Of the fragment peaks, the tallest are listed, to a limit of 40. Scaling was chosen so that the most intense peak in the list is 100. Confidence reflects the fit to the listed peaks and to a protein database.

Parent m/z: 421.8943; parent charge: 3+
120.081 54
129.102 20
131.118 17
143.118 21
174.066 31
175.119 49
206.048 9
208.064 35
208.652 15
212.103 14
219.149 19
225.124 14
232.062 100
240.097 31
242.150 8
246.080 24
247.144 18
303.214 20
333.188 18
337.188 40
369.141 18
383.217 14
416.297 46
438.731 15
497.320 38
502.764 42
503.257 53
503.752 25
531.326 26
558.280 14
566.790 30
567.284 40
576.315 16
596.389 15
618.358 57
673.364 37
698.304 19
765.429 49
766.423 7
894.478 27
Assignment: IQQQ(+0.98)FSDLKR - 80% / IQQ(+0.98)QFSDLKR - 15%
Protein: Pre-mRNA-processing factor 6 (PRPF6, O94906)
Position in protein: 138-147
Protein's organism: Homo sapiens
Precursor neutral mass: 1262.661 Da
Identified fragments, assuming the first:
120.081: immonium F
175.119: y(1)
208.652: y(3)²⁺
225.124: b(2)-NH3
242.150: b(2)
303.214: y(2)
383.217: y(6)²⁺
416.297: y(3)
438.731: y(7)-H2O²⁺
502.764: y(8)-H2O²⁺
503.257: y(8)-NH3²⁺
531.326: y(4)
566.790: y(9)-H2O²⁺
567.284: y(9)-NH3²⁺
618.358: y(5)
765.429: y(6)
894.478: y(7)

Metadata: Taxonomy: Homo sapiens. Peptides were generated by digestion with trypsin. MS/MS fragmentation: HCD.